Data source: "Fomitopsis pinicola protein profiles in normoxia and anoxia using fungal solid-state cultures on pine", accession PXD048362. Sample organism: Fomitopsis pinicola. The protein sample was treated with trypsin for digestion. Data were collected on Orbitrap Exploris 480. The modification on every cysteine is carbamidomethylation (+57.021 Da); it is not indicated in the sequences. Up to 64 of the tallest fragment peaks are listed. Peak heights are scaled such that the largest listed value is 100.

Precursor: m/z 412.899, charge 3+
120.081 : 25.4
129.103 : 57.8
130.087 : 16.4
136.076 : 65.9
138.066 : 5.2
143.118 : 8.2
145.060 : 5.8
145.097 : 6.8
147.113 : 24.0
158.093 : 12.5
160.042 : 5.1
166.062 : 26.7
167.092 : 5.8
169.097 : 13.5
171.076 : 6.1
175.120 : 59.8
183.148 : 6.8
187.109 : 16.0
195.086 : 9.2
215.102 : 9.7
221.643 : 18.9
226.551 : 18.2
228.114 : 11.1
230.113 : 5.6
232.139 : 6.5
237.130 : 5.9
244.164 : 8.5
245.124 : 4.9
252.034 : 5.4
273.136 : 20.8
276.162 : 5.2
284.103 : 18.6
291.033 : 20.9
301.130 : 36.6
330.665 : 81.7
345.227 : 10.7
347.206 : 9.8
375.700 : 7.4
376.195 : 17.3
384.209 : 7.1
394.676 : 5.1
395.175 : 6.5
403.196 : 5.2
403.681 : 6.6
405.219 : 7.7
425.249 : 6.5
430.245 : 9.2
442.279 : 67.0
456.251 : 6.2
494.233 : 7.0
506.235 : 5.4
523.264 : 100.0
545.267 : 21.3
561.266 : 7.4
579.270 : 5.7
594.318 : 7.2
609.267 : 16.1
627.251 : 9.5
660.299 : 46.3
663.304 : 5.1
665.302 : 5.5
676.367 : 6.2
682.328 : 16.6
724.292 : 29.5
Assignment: GKSHASNIPLGR (probable)
Modifications: none
Chemical formula: C52H89N19O16
Monoisotopic mass: 1235.6735 Da
Share of listed intensity explained: 19%
Bond coverage: 5 of 11
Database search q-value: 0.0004
Protein match: 2,4-dienoyl-CoA reductase [(3E)-enoyl-CoA-producing] (FOMPIDRAFT_161638, S8DT14)
Position in protein: 219-230
Observed mass: 1235.675 Da
Annotated peaks:
y1-NH3	158.093
b2-NH3	169.097
y1	175.120
y4(2+)	221.643
y2	232.139
y3	345.227
y4-NH3	425.249
y4	442.279
b7-NH3	665.302
b7	682.328